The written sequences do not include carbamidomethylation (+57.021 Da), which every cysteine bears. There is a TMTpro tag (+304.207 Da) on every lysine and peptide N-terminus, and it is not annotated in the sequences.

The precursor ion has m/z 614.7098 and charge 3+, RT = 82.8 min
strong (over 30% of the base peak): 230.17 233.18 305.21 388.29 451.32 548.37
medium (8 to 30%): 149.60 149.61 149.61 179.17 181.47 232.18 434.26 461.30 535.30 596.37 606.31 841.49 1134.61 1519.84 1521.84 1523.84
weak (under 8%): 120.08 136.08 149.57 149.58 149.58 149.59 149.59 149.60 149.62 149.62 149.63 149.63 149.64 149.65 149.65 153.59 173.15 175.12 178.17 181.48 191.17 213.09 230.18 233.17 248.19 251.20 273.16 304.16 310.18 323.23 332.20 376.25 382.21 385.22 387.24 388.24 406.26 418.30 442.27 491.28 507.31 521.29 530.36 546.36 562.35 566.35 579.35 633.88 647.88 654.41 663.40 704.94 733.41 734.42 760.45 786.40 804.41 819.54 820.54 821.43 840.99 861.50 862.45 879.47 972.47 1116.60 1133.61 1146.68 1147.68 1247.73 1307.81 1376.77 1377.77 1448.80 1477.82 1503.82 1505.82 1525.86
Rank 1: ETPTEKPK (confident)
Formula: C64[13C]21H143N13[15N]6O24 | Monoisotopic mass: 1841.1080 Da | Precursor mass error: -0.2 ppm | Bond coverage: 6 of 7 | Measured neutral mass: 1841.108 Da | Residues whose order the peaks leave open: P3-T4
Explained peaks: tag ion = 305.21 | a1 = 406.26 | b1 = 434.26 | y1 = 451.32 | a2 = 507.31 | y2-H2O = 530.36 | b2 = 535.30 | y4-H2O²⁺ = 546.36 | y2 = 548.37 | b6²⁺ = 647.88 | y6²⁺ = 654.41 | int(TEK) = 663.40 | y7²⁺ = 704.94 | b4 = 733.41 | int(PTEK) = 760.45 | b5 = 862.45 | y6 = 1307.81

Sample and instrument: Organisms in this study: Homo sapiens and Mus musculus. Experimental condition: run type: fraction series; material: hippocampus; tmt channels: wild type and Crbn knockout mice (4 each); fraction: 4. Proteins were cut into peptides with trypsin. MS instrument: Orbitrap Eclipse | fragmentation: HCD.